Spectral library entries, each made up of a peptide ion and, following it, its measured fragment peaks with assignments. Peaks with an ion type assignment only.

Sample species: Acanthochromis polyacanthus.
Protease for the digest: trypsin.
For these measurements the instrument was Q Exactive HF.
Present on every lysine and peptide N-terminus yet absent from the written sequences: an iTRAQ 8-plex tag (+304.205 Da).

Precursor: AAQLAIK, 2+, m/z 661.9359
#1 305.210; 719 [intact tag]
#2 376.247; 545 [b1]
#3 447.285; 106 [b2]
#4 451.316; 999 [y1]
#5 564.399; 101 [y2]
#6 575.342; 506 [b3]
#7 635.434; 126 [y3]
#8 688.427; 126 [b4]
#9 759.458; 338 [b5]
#10 872.542; 334 [b6]
Match confidence: high, 98%

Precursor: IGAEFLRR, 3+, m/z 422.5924
#1 102.055; 210 [Imm-E]
#2 112.087; 252 [Imm-R-NH3]
#3 158.092; 66 [y1-NH3]
#4 175.119; 999 [y1]
#5 296.189; 120 [y4²⁺]
#6 305.210; 337 [intact tag]
#7 314.193; 89 [y2-NH3]
#8 390.299; 103 [a1]
#9 418.294; 365 [b1]
#10 427.277; 158 [y3-NH3]
#11 444.302; 55 [y3]
#12 475.316; 356 [b2]
#13 518.362; 66 [a3]
#14 546.358; 164 [b3]
#15 574.344; 198 [y4-NH3]
#16 675.396; 110 [b4]
#17 703.392; 117 [y5-NH3]
#18 831.446; 123 [y7-NH3]
#19 848.474; 65 [y7]
Match confidence: high, 99%

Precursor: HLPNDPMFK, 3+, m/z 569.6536
#1 104.053; 35 [Imm-M]
#2 110.072; 999 [Imm-H]
#3 221.637; 27 [b1²⁺]
#4 305.210; 317 [intact tag]
#5 327.129; 558 [internal PND]
#6 414.274; 275 [a1]
#7 440.213; 39 [internal LPND]
#8 442.269; 929 [b1]
#9 451.316; 558 [y1]
#10 527.359; 129 [a2]
#11 555.354; 327 [b2]
#12 598.382; 298 [y2]
#13 729.417; 117 [y3]
#14 826.483; 225 [y4]
#15 881.473; 77 [b5]
Match confidence: high, 99%

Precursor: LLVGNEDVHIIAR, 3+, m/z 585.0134
#1 102.055; 152 [Imm-E]
#2 110.072; 999 [Imm-H]
#3 157.097; 110 [internal VG]
#4 158.092; 35 [y1-NH3]
#5 172.072; 78 [internal GN]
#6 175.119; 384 [y1]
#7 199.180; 73 [internal II-CO]
#8 223.155; 105 [internal HI-CO]
#9 227.175; 95 [internal II]
#10 229.129; 86 [y2-NH3]
#11 237.135; 121 [internal VH]
#12 244.094; 30 [internal NE]
#13 246.156; 111 [y2]
#14 251.151; 107 [internal HI]
#15 305.211; 220 [intact tag]
#16 359.240; 328 [y3]
#17 390.300; 94 [a1]
#18 418.294; 913 [b1]
#19 472.324; 519 [y4]
#20 503.380; 36 [a2]
#21 531.379; 547 [b2]
#22 609.384; 391 [y5]
#23 630.447; 199 [b3]
#24 687.465; 94 [b4]
#25 708.451; 175 [y6]
#26 801.514; 62 [b5]
#27 823.485; 142 [y7]
#28 934.505; 34 [y8-H2O]
#29 952.506; 57 [y8]
#30 1045.577; 174 [b7]
#31 1123.585; 188 [y10]
#32 1144.639; 80 [b8]
Match confidence: high, 99%

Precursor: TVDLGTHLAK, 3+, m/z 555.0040
#1 110.072; 999 [Imm-H]
#2 211.120; 25 [internal TH-CO]
#3 223.156; 52 [internal HL-CO]
#4 239.113; 24 [internal TH]
#5 251.150; 57 [internal HL]
#6 305.210; 116 [intact tag]
#7 406.258; 44 [b1]
#8 451.316; 221 [y1]
#9 505.324; 23 [b2]
#10 522.353; 272 [y2]
#11 620.352; 202 [b3]
#12 635.438; 153 [y3]
#13 733.431; 47 [b4]
#14 790.455; 84 [b5]
#15 873.493; 88 [b6-H2O]
#16 891.506; 120 [b6]
Match confidence: high, 99%